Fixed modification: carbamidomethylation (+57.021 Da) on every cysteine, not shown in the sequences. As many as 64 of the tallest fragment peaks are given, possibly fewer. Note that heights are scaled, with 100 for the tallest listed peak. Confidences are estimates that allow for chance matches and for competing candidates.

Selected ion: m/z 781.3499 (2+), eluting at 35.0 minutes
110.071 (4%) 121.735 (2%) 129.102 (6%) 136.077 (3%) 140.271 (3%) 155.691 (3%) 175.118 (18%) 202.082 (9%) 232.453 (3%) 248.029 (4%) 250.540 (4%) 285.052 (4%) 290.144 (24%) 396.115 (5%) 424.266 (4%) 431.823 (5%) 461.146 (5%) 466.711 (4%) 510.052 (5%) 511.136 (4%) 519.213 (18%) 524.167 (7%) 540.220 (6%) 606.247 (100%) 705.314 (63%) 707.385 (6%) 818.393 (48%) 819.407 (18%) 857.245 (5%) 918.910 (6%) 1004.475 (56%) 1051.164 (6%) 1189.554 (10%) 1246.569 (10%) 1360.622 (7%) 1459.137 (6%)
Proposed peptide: SNNGGQWLVSGGDDR
Confidence: 99%
Also possible: nothing close
Modifications: none
Molecular formula: C63H96N22O25
Calculated mass: 1560.6917 Da
Mass error: -4.1 ppm
Explained intensity: 75%
Bond coverage: 10 of 14
Precursor neutral mass: 1560.685 Da
Order not fixed by the main ion series: S1-N2, G5-Q6, G11-D13
Marked peaks: 606.247 y6 | 705.314 y7 | 1004.475 y9 | 818.393 y8 | 290.144 y2 | 519.213 y5 | 175.118 y1 | 1246.569 y12 | 1189.554 y11 | 202.082 b2 | 1360.622 y13 | 540.220 b6-18

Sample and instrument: Taxonomy: Homo sapiens. Fragmentation: HCD.